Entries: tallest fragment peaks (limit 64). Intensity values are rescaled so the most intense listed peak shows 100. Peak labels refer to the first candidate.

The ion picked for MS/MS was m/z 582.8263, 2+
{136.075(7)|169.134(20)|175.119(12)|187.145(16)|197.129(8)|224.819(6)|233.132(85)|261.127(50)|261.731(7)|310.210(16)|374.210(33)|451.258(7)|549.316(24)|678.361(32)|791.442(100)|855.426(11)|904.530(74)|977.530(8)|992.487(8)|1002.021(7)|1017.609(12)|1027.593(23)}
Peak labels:
y1 175.119
y4 549.316
y5 678.361
y6 791.442
y7 904.530
y8 1017.609
b2 261.127
b3 374.210
b2-64 197.129
b3-64 310.210
a2 233.132
Top hit: M(ox)LILENFIR
ID confidence: 99%
Chemical formula: C53H89N13O14S
Source protein: Aldehyde dehydrogenase domain-containing protein (RvY_14592-1, A0A1D1W0A5)
Residues: 7-15
Taxon: Ramazzottius varieornatus
Precursor neutral mass: 1163.638 Da
Specificity: one end was not made by the enzyme
Residues whose order the peaks leave open: N6-I8

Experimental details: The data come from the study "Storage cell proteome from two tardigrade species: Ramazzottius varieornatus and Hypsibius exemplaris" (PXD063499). Organisms in this study: Ramazzottius varieornatus and Hypsibius exemplaris. Two tardigrade species with different desiccation tolerance were compared by proteomics of their isolated storage cells, aiming to identify protein differences that could explain the tolerance disparity. Storage cells were isolated from starved adult animals of each species. Sample conditions: material: storage cells; treatment: starved 48 h. Cleavage enzyme: trypsin. Spectra from Orbitrap Exploris 480, fragmentation method HCD.